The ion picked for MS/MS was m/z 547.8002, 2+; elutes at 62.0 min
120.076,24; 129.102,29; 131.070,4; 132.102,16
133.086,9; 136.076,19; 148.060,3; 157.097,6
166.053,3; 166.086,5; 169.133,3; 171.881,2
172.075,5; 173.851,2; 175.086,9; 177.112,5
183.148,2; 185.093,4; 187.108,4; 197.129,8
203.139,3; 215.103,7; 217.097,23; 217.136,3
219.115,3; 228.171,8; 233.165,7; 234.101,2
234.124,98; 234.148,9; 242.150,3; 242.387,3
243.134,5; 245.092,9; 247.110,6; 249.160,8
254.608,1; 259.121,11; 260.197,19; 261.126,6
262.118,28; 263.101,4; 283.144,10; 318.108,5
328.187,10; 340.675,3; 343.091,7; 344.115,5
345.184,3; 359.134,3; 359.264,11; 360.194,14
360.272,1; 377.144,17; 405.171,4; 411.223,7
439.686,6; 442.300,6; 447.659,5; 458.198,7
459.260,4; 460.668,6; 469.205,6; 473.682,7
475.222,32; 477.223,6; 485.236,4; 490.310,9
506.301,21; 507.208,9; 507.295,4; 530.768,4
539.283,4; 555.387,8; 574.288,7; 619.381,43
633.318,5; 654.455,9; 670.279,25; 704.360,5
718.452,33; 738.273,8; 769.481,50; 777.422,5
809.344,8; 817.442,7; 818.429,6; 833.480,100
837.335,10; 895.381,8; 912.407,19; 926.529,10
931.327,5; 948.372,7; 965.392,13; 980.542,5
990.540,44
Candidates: {"NFDVLM[+15.9949]VKL": "confident, 99%"}
Modified residues: oxidation on M6
Formula: C50H83N11O14S
Monoisotopic mass: 1093.5842 Da
Error: +1.5 ppm
Matched intensity: 50%
Backbone bonds with an ion: 8 of 8
Protein's organism: Homo sapiens
Ion assignments:
132.102 y1
260.197 y2
359.264 y3
506.301 y4
619.381 y5
718.452 y6
833.480 y7
980.542 y8
262.118 b2
377.144 b3
442.300 y4-CH4SO
555.387 y5-CH4SO
654.455 y6-CH4SO
769.481 y7-CH4SO
245.092 b2-NH3
359.134 b3-H2O
458.198 b4-H2O
234.124 a2
539.283 prec-NH3^2
328.187 int. DVL
360.194 int. VLM[+15.9949]
459.260 int. VLM[+15.9949]V
475.222 int. DVLM[+15.9949]

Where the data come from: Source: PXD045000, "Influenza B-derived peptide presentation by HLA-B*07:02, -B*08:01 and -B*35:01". The sample under study is from Homo sapiens. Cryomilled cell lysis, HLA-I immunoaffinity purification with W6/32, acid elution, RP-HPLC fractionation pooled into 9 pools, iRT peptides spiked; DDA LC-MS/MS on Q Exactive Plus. Conditions of this sample: strain: C1R.B*07:02; material: B-lymphoblastoid cells; genotype: transfected with HLA-B*07:02; treatment: uninfected; extract: HLA class I peptides immunopurified with W6/32 antibody; fraction: pool 9. Peptides analyzed as is, no protease digest.